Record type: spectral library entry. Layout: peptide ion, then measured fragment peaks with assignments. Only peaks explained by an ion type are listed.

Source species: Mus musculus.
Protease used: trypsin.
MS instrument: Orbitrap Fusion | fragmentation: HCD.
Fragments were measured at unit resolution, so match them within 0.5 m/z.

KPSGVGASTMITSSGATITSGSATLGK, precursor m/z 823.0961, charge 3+
  129.13 (913) y1-H2O
  147.08 (658) y1
  187.18 (403) y2-NH3
  204.13 (501) y2
  370.33 (282) b4
  469.33 (347) b5
  565.79 (470) b12^2
  576.41 (388) y6
  633.42 (1000) y7
  720.37 (887) y8
  721.39 (511) y8+i
  916.44 (950) b10
  934.56 (804) y10
  935.46 (551) y10+i
  1029.59 (929) b11
  1030.42 (407) b11+i
  1035.61 (732) y11
  1163.67 (540) y13
  1337.74 (286) y15
Match probability: 99%

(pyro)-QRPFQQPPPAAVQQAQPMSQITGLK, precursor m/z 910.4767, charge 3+
  147.08 (111) y1
  183.11 (96) b3^2
  240.10 (95) a2
  242.11 (97) y2-H2O
  268.16 (126) b2
  418.32 (149) y4
  433.37 (120) b7^2
  487.85 (206) y9^2
  531.43 (77) y5
  601.59 (283) b11^2
  640.30 (104) b5
  651.53 (92) y12^2
  768.42 (691) b6
  769.39 (361) b6+i
  779.34 (232) b14^2
  814.65 (272) b15^2
  865.39 (89) b7
  878.62 (79) b16^2
  974.54 (1000) y9
  975.56 (647) y9+i
  981.73 (281) y19^2
  1085.53 (109) y10-NH3
  1086.53 (90) y10-NH3+i
  1102.58 (208) y10
  1103.56 (166) y10+i
  1130.62 (163) b10
  1131.56 (120) b10+i
  1173.67 (302) y11
  1174.60 (229) y11+i
  1201.62 (357) b11
  1202.63 (278) b11+i
  1300.67 (378) b12
  1428.69 (129) b13
  1429.76 (148) y13
  1430.78 (95) y13+i
Match probability: 99%

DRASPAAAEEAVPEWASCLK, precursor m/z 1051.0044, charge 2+
  129.10 (240) y1-H2O
  147.07 (196) y1
  159.04 (229) immonium W
  244.17 (125) a2
  260.10 (143) y2
  326.23 (158) b3-NH3
  430.15 (126) b4
  450.18 (361) y4
  836.46 (141) y7
  915.68 (134) y18^2
  933.51 (714) y8
  934.40 (351) y8+i
  993.79 (470) y19^2
  998.52 (242) b10
  1042.16 (364) precursor-H2O^2
  1069.57 (247) b11
  1140.55 (396) a12
  1168.58 (1000) b12
  1169.64 (539) b12+i
  1394.67 (229) b14
Match probability: 99%